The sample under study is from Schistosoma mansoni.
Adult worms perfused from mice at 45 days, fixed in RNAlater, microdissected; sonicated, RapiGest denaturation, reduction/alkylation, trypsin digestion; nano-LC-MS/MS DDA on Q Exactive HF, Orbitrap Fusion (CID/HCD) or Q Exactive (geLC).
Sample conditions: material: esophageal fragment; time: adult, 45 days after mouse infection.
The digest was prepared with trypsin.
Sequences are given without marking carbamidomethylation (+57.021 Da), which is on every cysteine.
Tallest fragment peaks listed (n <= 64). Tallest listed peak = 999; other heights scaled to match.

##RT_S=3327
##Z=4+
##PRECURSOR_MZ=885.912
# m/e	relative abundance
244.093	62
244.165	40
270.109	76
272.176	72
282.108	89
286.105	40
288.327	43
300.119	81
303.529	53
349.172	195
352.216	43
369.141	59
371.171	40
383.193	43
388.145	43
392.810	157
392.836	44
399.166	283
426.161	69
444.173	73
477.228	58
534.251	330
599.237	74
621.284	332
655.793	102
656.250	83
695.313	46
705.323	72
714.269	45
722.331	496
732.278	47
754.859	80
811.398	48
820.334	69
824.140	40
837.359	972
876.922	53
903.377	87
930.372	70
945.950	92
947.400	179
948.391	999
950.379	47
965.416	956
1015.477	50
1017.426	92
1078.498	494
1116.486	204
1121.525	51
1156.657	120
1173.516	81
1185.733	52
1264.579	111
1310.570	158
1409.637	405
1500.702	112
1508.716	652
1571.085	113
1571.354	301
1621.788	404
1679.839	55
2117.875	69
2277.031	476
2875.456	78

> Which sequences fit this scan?
LSDTSDFHNVGHVVIGPDSSPDWIQDTSGQDSK
Confidence: very strong
Runners-up: nothing close

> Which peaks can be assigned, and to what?
244.093 -> int QD, 270.109 -> int GPD, 282.108 -> int PDS-18, 300.119 -> int PDS, 349.172 -> y3, 383.193 -> int IGPD, 388.145 -> int SGQD, 399.166 -> int PDW, 477.228 -> y4, 534.251 -> y5, 621.284 -> y6, 655.793 -> b12(2+), 705.323 -> b13(2+), 722.331 -> y7, 754.859 -> b14(2+), 811.398 -> b15(2+), 820.334 -> y8-17, 837.359 -> y8, 903.377 -> b8, 945.950 -> b18(2+), 947.400 -> y9-18, 948.391 -> y9-17, 965.416 -> y9, 1017.426 -> b9, 1078.498 -> y10, 1116.486 -> b10, 1173.516 -> b11, 1264.579 -> y11, 1310.570 -> b12, 1409.637 -> b13, 1508.716 -> b14, 1621.788 -> b15, 2277.031 -> b22